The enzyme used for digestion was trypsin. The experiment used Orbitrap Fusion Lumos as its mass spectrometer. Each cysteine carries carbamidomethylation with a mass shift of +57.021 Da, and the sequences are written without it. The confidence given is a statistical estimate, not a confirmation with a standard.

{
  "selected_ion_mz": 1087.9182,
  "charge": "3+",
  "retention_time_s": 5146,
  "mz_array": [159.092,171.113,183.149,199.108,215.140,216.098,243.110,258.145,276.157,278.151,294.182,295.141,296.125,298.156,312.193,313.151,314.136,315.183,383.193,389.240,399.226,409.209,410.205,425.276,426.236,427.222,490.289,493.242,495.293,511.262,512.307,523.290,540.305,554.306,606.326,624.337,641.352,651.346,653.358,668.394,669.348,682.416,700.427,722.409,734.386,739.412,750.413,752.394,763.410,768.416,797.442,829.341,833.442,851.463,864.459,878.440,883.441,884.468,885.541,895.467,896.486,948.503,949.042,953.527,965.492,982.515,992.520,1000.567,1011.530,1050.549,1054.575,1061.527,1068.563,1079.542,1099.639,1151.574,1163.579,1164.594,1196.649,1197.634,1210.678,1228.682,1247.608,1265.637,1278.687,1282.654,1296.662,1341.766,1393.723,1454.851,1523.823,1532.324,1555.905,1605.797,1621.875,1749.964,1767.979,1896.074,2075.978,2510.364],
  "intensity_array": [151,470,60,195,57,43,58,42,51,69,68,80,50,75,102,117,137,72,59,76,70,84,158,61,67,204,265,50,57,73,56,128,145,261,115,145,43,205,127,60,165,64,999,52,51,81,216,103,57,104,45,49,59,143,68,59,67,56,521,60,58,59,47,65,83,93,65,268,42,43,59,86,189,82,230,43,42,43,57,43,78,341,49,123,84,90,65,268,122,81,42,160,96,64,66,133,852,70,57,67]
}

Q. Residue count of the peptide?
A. It has 29 residues.

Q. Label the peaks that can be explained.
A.
y6 700.427
y16 1767.979
y8 885.541
a2 171.113
y11 1228.682
y9 1000.567
y12 1341.766
y4 490.289
y10 1099.639
PPSQLQ internal 651.346
PDTL internal 427.222
b2 199.108
PDTLIE internal 669.348
y27++ 1532.324
PPSQ internal 410.205
imm(W) 159.092
PDTLI internal 540.305
b6 624.337
b8 851.463
PDT internal 314.136
y16-H2O 1749.964
PPSQL internal 523.290
PSQ internal 313.151
b6-H2O 606.326
b7 752.394
PIT internal 312.193
y14 1555.905
y13 1454.851
PSQ-H2O internal 295.141
y11-H2O 1210.678
y3 389.240
WK internal 315.183
y17 1896.074
b3-H2O 278.151
PIT-H2O internal 294.182
PSQL internal 426.236
y22 2510.364
y6-H2O 682.416
PITL internal 425.276
b4 383.193
NQ internal 243.110
TL internal 215.140
y2 276.157
b7-H2O 734.386
PDT-H2O internal 296.125
b5-H2O 493.242
y21-NH3++ 1197.634
SQ internal 216.098
y2-H2O 258.145
b11-NH3 1163.579
y27-NH3++ 1523.823

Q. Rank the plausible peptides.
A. TPPSQLQVNQSWKPDTLIEVDGKPITLEK - secure

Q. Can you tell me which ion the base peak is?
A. That peak, m/z 700.427, is y6: the last 6 residues (PITLEK), charge 1+.

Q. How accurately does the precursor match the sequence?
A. From the calculated m/z, 1087.9170, an error of +1.1 ppm follows.

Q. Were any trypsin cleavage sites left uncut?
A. None.

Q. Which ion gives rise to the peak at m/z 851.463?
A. m/z: 851.463 | Ion: b8 | Description: the first 8 residues (TPPSQLQV), charge 1+